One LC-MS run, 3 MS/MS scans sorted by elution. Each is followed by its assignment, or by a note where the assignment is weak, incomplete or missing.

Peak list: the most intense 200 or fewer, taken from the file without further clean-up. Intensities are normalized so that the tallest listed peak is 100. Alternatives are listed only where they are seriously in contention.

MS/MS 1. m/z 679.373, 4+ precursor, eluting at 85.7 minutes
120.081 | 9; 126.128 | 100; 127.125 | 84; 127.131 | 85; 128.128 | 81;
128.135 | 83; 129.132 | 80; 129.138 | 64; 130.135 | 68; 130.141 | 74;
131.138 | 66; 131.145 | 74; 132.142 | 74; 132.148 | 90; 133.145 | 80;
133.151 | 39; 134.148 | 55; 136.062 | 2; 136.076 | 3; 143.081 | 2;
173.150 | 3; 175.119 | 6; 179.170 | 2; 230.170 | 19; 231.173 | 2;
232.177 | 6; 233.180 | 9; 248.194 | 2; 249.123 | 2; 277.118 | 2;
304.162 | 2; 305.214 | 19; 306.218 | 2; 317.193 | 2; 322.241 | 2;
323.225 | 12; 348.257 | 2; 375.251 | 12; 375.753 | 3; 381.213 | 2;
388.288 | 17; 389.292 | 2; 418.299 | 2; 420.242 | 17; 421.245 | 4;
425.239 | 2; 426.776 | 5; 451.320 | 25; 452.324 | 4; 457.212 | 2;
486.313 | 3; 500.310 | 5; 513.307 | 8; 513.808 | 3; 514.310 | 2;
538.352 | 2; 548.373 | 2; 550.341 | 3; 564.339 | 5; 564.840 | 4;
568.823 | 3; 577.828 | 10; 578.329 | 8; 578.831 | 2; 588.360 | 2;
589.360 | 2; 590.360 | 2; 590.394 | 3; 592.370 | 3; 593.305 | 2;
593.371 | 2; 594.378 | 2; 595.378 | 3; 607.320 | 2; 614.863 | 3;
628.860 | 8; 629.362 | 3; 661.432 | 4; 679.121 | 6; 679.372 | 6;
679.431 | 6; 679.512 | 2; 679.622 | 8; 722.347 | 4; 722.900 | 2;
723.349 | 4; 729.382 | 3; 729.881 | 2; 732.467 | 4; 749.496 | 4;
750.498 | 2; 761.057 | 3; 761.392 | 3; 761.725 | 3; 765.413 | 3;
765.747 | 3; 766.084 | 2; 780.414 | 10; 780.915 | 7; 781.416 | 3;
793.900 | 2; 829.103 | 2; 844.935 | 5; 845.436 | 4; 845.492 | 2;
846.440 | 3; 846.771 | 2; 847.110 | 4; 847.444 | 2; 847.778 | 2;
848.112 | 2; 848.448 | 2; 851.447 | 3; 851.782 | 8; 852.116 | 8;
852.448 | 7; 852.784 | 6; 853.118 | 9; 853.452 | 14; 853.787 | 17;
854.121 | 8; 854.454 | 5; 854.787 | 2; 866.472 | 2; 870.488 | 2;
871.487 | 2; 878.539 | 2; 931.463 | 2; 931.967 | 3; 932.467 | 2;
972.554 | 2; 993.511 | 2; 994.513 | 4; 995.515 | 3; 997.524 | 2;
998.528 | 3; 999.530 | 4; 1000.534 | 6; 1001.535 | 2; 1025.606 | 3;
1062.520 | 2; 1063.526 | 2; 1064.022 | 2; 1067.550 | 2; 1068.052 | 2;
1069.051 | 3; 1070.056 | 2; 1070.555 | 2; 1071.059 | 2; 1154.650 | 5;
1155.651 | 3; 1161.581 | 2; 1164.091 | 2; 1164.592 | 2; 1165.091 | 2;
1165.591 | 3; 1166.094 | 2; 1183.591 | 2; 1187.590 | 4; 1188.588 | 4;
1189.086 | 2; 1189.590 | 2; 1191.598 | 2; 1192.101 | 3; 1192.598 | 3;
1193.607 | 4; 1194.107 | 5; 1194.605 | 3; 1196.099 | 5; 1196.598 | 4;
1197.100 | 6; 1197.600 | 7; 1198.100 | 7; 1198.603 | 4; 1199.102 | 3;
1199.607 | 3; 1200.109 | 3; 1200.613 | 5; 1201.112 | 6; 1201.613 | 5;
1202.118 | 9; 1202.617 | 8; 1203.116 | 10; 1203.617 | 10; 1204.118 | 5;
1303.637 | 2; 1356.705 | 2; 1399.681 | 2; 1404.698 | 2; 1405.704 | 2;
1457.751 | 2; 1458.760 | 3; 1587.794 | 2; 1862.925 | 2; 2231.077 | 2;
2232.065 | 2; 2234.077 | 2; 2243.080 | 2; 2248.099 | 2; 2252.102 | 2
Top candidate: (tmtpro)-DK(tmtpro)FQETSDEFEAARK(tmtpro) selected as M+1
Chance of being right: 99%
Mods: a TMTpro tag on the N-terminus, a TMTpro tag on K2 and a TMTpro tag on K15
Theoretical neutral mass: 2712.4540 Da
Precursor neutral mass: 2713.463 Da (M+1 peak)
Peak labels: 451.320 [y1 +K(tmtpro)] | 749.496 [y4 +AAR] | 375.251 [y4^2+] | 878.539 [y5 +E] | 1025.606 [y6 +F] | 513.307 [y6^2+] | 1154.650 [y7 +E] | 577.828 [y7^2+] | 1356.705 [y9 +SD] | 1457.751 [y10 +T] | 729.382 [y10^2+] | 793.900 [y11^2+ +E] | 931.463 [y13^2+ +FQ] | 765.413 [y14^3+ +K(tmtpro)] | 420.242 [b1 +(tmtpro)-D] | 426.776 [b2^2+ +K(tmtpro)] | 500.310 [b3^2+ +F] | 564.339 [b4^2+ +Q] | 628.860 [b5^2+ +E] | 722.900 [b7^2+ +TS] | 780.414 [b8^2+ +D] | 844.935 [b9^2+ +E] | 590.394 [y2-NH3] | 661.432 [y3-NH3] | 732.467 [y4-NH3] | 568.823 [y7-H2O^2+] | 679.121 [precursor^4+] | 120.081 [imm. F] | 305.214 [whole tag] | 126.128 [reporter ion] | 127.125 [reporter ion] | 127.131 [reporter ion] | 128.128 [reporter ion] | 128.135 [reporter ion] | 129.132 [reporter ion] | 129.138 [reporter ion] | 130.135 [reporter ion] | 130.141 [reporter ion] | 131.138 [reporter ion] | 131.145 [reporter ion] | 132.142 [reporter ion] | 132.148 [reporter ion] | 133.145 [reporter ion] | 133.151 [reporter ion] | 134.148 [reporter ion] | 306.218 [whole tag M+1] | 375.753 [y4^2+ M+1] | 421.245 [b1 M+1] | 452.324 [y1 M+1] | 513.808 [y6^2+ M+1] | 514.310 [y6^2+ M+2] | 564.840 [b4^2+ M+1] | 578.329 [y7^2+ M+1] | 578.831 [y7^2+ M+2] | 629.362 [b5^2+ M+1] | 679.372 [precursor^4+ M+1] | 679.622 [precursor^4+ M+2] | 729.881 [y10^2+ M+1] | 750.498 [y4 M+1] | 765.747 [y14^3+ M+1] | 766.084 [y14^3+ M+2] | 780.915 [b8^2+ M+1] | 781.416 [b8^2+ M+2] | 845.436 [b9^2+ M+1] | 931.967 [y13^2+ M+1] | 932.467 [y13^2+ M+2] | 1155.651 [y7 M+1] | 1458.760 [y10 M+1]

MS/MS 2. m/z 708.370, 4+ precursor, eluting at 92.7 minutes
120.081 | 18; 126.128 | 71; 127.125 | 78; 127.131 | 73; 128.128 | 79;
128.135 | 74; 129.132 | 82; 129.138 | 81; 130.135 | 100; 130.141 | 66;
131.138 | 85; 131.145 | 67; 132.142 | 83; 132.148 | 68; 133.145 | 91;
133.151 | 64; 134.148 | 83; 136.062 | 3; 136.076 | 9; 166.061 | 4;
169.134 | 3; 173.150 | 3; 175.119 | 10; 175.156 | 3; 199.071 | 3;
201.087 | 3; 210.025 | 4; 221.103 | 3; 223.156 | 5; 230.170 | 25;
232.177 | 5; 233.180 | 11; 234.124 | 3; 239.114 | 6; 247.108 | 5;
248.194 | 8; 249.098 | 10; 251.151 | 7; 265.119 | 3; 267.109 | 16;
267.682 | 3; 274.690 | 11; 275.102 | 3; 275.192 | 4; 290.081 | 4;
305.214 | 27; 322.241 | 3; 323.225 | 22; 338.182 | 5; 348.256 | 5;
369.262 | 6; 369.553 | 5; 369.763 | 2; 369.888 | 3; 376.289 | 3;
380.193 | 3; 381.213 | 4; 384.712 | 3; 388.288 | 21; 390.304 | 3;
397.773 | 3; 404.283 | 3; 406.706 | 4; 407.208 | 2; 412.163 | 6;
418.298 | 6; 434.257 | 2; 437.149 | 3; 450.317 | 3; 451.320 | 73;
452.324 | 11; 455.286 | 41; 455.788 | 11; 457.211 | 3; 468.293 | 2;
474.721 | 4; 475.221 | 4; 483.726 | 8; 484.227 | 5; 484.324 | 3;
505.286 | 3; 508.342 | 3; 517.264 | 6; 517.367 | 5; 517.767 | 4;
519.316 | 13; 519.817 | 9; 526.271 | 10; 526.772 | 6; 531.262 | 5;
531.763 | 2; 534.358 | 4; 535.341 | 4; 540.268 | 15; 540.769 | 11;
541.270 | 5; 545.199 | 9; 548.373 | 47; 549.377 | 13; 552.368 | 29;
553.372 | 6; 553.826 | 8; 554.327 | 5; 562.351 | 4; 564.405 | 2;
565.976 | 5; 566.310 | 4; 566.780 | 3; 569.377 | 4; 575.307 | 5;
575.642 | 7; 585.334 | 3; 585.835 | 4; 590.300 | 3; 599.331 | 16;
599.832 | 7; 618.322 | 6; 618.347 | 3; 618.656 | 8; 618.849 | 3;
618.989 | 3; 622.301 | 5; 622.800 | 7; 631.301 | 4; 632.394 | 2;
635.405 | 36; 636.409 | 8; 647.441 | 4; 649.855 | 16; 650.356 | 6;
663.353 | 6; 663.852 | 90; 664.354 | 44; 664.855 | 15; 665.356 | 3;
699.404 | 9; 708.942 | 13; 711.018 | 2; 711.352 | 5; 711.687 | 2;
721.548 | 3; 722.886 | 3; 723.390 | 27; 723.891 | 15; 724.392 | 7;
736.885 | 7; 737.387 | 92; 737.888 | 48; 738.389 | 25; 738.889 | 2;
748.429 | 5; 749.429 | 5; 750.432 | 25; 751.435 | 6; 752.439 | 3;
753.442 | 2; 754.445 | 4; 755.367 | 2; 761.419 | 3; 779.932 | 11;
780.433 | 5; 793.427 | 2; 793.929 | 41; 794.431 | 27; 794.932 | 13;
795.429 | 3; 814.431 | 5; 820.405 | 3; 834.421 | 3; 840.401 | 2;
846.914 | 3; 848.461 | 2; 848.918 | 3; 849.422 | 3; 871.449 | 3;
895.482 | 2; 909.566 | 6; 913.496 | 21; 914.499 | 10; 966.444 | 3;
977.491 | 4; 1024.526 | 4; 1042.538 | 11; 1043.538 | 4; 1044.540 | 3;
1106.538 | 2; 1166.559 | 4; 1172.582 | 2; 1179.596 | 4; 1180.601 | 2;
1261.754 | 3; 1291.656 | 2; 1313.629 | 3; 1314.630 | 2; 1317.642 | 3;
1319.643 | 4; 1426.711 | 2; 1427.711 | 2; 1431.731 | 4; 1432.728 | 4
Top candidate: (tmtpro)-K(tmtpro)GDQC(cam)EFLHEYDM(ox)TK(tmtpro) selected as M+1
Chance of being right: 99%
Mods: a TMTpro tag on the N-terminus, a TMTpro tag on K1, carbamidomethylation on C5, oxidation on M13 and a TMTpro tag on K15
Theoretical neutral mass: 2828.4295 Da
Precursor neutral mass: 2829.451 Da (M+1 peak)
Peak labels: 451.320 [y1 +K(tmtpro)] | 552.368 [y2 +T] | 699.404 [y3 +M(ox)] | 814.431 [y4 +D] | 977.491 [y5 +Y] | 1106.538 [y6 +E] | 622.301 [y7^2+ +H] | 369.262 [b1^2+ +(tmtpro)-K(tmtpro)] | 397.773 [b2^2+ +G] | 909.566 [b3 +D] | 455.286 [b3^2+] | 519.316 [b4^2+ +Q] | 599.331 [b5^2+ +C(cam)] | 663.852 [b6^2+ +E] | 737.387 [b7^2+ +F] | 793.929 [b8^2+ +L] | 575.307 [b9^3+ +H] | 618.322 [b10^3+ +E] | 711.018 [b12^3+ +YD] | 534.358 [y2-H2O] | 535.341 [y2-NH3] | 267.682 [y2-H2O^2+] | 635.405 [y3-CH4SO] | 750.432 [y4-CH4SO] | 913.496 [y5-CH4SO] | 1042.538 [y6-CH4SO] | 1179.596 [y7-CH4SO] | 590.300 [y7-CH4SO^2+] | 223.156 [LH-CO internal] | 239.114 [HE-CO internal] | 249.098 [HE-H2O internal] | 251.151 [LH internal] | 267.109 [HE internal] | 290.081 [C(cam)E internal] | 380.193 [LHE internal] | 437.149 [C(cam)EF internal] | 545.199 [HEYD internal] | 120.081 [imm. F] | 136.076 [imm. Y] | 305.214 [whole tag] | 126.128 [reporter ion] | 127.125 [reporter ion] | 127.131 [reporter ion] | 128.128 [reporter ion] | 128.135 [reporter ion] | 129.132 [reporter ion] | 129.138 [reporter ion] | 130.135 [reporter ion] | 130.141 [reporter ion] | 131.138 [reporter ion] | 131.145 [reporter ion] | 132.142 [reporter ion] | 132.148 [reporter ion] | 133.145 [reporter ion] | 133.151 [reporter ion] | 134.148 [reporter ion] | 369.763 [b1^2+ M+1] | 452.324 [y1 M+1] | 455.788 [b3^2+ M+1] | 519.817 [b4^2+ M+1] | 553.372 [y2 M+1] | 575.642 [b9^3+ M+1] | 599.832 [b5^2+ M+1] | 618.656 [b10^3+ M+1] | 618.989 [b10^3+ M+2] | 622.800 [y7^2+ M+1] | 636.409 [y3-CH4SO M+1] | 664.354 [b6^2+ M+1] | 664.855 [b6^2+ M+2] | 665.356 [b6^2+ M+3] | 711.352 [b12^3+ M+1] | 711.687 [b12^3+ M+2] | 737.888 [b7^2+ M+1] | 738.389 [b7^2+ M+2] | 738.889 [b7^2+ M+3] | 751.435 [y4-CH4SO M+1] | 752.439 [y4-CH4SO M+2] | 753.442 [y4-CH4SO M+3] | 794.431 [b8^2+ M+1] | 794.932 [b8^2+ M+2] | 795.429 [b8^2+ M+3] | 914.499 [y5-CH4SO M+1] | 1043.538 [y6-CH4SO M+1] | 1044.540 [y6-CH4SO M+2] | 1180.601 [y7-CH4SO M+1]

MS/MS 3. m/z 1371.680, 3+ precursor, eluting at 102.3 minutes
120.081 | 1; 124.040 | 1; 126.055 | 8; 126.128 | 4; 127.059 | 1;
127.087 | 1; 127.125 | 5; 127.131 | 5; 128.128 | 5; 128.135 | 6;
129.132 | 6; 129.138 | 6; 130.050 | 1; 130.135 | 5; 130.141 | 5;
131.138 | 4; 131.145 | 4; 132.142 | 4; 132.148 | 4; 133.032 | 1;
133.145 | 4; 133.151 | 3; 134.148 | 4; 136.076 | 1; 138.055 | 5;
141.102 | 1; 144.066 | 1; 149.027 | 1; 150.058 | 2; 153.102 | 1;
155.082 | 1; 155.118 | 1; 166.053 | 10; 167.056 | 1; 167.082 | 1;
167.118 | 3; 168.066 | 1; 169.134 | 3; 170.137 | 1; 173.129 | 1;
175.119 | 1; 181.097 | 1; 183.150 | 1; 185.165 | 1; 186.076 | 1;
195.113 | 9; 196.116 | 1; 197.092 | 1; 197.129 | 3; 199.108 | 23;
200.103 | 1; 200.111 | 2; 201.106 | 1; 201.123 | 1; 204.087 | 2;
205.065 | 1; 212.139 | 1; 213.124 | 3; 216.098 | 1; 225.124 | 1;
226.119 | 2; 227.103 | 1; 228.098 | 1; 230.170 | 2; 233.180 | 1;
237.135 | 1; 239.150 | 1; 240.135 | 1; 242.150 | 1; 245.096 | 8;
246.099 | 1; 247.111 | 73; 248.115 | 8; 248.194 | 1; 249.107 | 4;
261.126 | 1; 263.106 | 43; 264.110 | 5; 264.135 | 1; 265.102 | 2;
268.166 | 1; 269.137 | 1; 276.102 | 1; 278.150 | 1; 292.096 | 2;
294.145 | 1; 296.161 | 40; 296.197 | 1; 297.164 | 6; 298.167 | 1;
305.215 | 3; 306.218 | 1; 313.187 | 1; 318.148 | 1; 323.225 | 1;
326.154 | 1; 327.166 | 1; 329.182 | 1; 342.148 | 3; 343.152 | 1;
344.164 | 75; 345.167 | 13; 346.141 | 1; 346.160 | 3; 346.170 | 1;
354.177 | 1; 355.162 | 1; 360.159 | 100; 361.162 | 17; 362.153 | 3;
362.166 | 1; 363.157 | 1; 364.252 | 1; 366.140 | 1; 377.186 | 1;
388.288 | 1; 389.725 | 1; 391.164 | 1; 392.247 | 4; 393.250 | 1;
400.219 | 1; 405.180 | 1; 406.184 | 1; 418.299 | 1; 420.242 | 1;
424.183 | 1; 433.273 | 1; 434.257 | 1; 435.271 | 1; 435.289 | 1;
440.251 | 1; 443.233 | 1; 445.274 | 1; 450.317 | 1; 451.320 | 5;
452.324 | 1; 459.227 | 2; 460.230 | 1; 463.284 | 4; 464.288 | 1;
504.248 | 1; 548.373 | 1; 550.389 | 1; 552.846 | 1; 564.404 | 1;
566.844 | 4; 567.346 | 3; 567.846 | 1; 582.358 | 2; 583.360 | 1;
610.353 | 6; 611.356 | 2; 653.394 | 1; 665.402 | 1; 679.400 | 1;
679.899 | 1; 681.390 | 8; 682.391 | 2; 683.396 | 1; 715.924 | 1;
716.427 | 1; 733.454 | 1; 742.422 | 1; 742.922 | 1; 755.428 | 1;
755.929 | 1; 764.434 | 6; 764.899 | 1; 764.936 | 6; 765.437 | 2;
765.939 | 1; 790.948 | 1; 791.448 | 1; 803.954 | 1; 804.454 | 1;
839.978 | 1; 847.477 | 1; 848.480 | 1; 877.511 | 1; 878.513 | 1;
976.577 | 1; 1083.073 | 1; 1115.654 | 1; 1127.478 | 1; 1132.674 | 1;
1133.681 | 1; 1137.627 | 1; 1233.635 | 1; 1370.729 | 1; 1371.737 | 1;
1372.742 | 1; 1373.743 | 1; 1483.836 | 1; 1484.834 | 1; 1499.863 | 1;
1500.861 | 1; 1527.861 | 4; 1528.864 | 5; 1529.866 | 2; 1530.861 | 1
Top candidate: (tmtpro)-SAFAPVVRPQTS(ph)PPPTC(cam)TSTNGNSLQAISGMIVPPM(ox) selected as M+2
Chance of being right: 70%
Lower-ranked matches: (tmtpro)-SAFAPVVRPQT(ph)SPPPTC(cam)TSTNGNSLQAISGMIVPPM(ox) selected as M+2 - 10%; something unlisted - 20%
The site of the modification is ambiguous.
Precursor neutral mass: 4112.018 Da (M+2 peak)
Peak labels for the first candidate: 166.053 [y1 +M(ox)] | 263.106 [y2 +P] | 360.159 [y3 +P] | 459.227 [y4 +V] | 392.247 [b1 +(tmtpro)-S] | 463.284 [b2 +A] | 610.353 [b3 +F] | 681.390 [b4 +A] | 877.511 [b6 +PV] | 976.577 [b7 +V] | 1132.674 [b8 +R] | 566.844 [b8^2+] | 679.400 [b10^2+ +PQ] | 199.108 [y2-CH4SO] | 245.096 [y2-H2O] | 296.161 [y3-CH4SO] | 342.148 [y3-H2O] | 445.274 [b2-H2O] | 1115.654 [b8-NH3] | 1527.861 [b12-H3PO4] | 764.434 [b12-H3PO4^2+] | 364.252 [a1] | 435.289 [a2] | 582.358 [a3] | 653.394 [a4] | 268.166 [APV internal] | 276.102 [SGM internal] | 296.197 [PVV internal] | 313.187 [LQA internal] | 327.166 [PQT internal] | 329.182 [SLQ internal] | 400.219 [SLQA internal] | 120.081 [imm. F] | 305.215 [whole tag] | 126.128 [reporter ion] | 127.125 [reporter ion] | 127.131 [reporter ion] | 128.128 [reporter ion] | 128.135 [reporter ion] | 129.132 [reporter ion] | 129.138 [reporter ion] | 130.135 [reporter ion] | 130.141 [reporter ion] | 131.138 [reporter ion] | 131.145 [reporter ion] | 132.142 [reporter ion] | 132.148 [reporter ion] | 133.145 [reporter ion] | 133.151 [reporter ion] | 134.148 [reporter ion] | 167.056 [y1 M+1] | 200.111 [y2-CH4SO M+1] | 246.099 [y2-H2O M+1] | 264.110 [y2 M+1] | 297.164 [y3-CH4SO M+1] | 298.167 [y3-CH4SO M+2] | 306.218 [whole tag M+1] | 343.152 [y3-H2O M+1] | 361.162 [y3 M+1] | 362.166 [y3 M+2] | 393.250 [b1 M+1] | 460.230 [y4 M+1] | 464.288 [b2 M+1] | 567.346 [b8^2+ M+1] | 567.846 [b8^2+ M+2] | 583.360 [a3 M+1] | 611.356 [b3 M+1] | 679.899 [b10^2+ M+1] | 682.391 [b4 M+1] | 683.396 [b4 M+2] | 764.936 [b12-H3PO4^2+ M+1] | 765.437 [b12-H3PO4^2+ M+2] | 765.939 [b12-H3PO4^2+ M+3] | 878.513 [b6 M+1] | 1133.681 [b8 M+1] | 1528.864 [b12-H3PO4 M+1] | 1529.866 [b12-H3PO4 M+2] | 1530.861 [b12-H3PO4 M+3]

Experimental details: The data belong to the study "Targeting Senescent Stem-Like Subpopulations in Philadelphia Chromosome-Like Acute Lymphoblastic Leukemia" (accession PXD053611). The sample analysed here came from Mus musculus. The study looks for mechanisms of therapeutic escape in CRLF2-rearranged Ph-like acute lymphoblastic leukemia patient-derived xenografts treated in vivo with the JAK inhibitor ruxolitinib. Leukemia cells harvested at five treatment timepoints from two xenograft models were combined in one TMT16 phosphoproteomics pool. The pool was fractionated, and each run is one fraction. Experimental condition: run type: fraction series; material: leukemia cells from xenograft; health: CRLF2-rearranged Ph-like B-cell acute lymphoblastic leukemia; treatment: ruxolitinib in vivo; extract: TiO2 phosphopeptide enrichment; mixed channels: ruxolitinib 0, 3, 7, 28, 56 days in two xenograft models; fraction: 19. The protease used was trypsin. Spectra from Q Exactive HF, fragmentation method HCD.